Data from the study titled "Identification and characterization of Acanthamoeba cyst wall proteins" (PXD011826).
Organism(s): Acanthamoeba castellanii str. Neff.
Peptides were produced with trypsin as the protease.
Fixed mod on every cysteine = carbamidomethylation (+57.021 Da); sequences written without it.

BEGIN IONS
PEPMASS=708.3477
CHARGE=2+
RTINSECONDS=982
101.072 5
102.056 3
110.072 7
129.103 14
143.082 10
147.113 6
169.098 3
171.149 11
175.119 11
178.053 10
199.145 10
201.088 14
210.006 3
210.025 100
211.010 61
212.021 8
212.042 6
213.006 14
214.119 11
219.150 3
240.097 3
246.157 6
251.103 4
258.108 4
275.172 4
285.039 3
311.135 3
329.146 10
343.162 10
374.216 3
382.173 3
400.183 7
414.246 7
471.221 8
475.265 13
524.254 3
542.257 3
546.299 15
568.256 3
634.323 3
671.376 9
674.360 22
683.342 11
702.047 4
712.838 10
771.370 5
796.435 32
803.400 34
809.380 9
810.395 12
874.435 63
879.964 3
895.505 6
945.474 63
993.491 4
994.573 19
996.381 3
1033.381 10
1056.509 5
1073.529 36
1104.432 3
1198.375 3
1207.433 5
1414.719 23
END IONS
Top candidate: AAAEQAAEQATQAR
Estimated probability: 0.99
Runners-up: none
Formula: C56H94N20O23
Theoretical neutral mass: 1414.6801 Da
Precursor mass error: +0.5 ppm
Protein's organism: Acanthamoeba castellanii
Observed mass: 1414.681 Da
Residues the ladder does not order: none
Assigned peaks:
mz,ion
945.474,y9
874.435,y8
1073.529,y10
803.400,y7
674.360,y6
546.299,y5
475.265,y4
175.119,y1
214.119,b3
143.082,b2
343.162,b4
329.146,int. AEQ
471.221,b5
400.183,int. AAEQ
246.157,y2
101.072,Q immonium
1056.509,y10-NH3
311.135,int. AEQ-H2O
374.216,y3
542.257,b6
102.056,E immonium
524.254,b6-H2O